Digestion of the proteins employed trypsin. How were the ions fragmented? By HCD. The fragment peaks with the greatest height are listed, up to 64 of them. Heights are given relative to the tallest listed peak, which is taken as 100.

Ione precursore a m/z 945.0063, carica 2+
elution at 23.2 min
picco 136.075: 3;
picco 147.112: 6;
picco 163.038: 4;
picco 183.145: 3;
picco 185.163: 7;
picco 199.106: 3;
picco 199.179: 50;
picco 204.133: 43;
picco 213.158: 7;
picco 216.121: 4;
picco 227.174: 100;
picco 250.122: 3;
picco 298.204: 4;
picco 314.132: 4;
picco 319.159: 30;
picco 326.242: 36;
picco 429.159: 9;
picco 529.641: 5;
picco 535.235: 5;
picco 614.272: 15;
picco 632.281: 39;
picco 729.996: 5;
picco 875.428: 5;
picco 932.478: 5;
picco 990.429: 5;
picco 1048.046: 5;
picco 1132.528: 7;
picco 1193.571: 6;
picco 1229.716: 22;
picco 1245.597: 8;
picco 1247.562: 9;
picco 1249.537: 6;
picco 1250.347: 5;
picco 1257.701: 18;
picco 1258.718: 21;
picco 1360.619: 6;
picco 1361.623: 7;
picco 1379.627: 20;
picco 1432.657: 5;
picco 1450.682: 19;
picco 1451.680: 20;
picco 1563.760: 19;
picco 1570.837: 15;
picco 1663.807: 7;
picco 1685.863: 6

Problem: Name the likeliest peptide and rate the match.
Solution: ILVIAADERYLPTDN[+0.9840]GK
P(correct): 99%
Other possibilities: -

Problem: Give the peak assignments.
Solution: 136.075 (immonium Y), 147.112 (y1), 185.163 (int(LV-CO)), 199.106 (int(PT)), 199.179 (a2), 204.133 (y2), 213.158 (int(LV)), 227.174 (b2), 314.132 (int(PTD)), 319.159 (y3), 326.242 (b3), 429.159 (int(PTDN[+0.9840])), 535.235 (y5), 614.272 (y6-H2O), 632.281 (y6), 1193.571 (y10), 1229.716 (a11), 1257.701 (b11), 1361.623 (y12-H2O), 1379.627 (y12), 1432.657 (y13-H2O), 1450.682 (y13), 1451.680 (y13 13C), 1563.760 (y14), 1570.837 (b14), 1685.863 (b15)

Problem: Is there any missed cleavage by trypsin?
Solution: Number missed: 1, directly after R9.

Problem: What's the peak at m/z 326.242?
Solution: m/z 326.242 corresponds to b3, i.e. the first 3 residues (ILV), charge 1+.

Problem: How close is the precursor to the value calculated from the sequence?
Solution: Theoretical m/z = 945.0044, thus error = +2.0 ppm.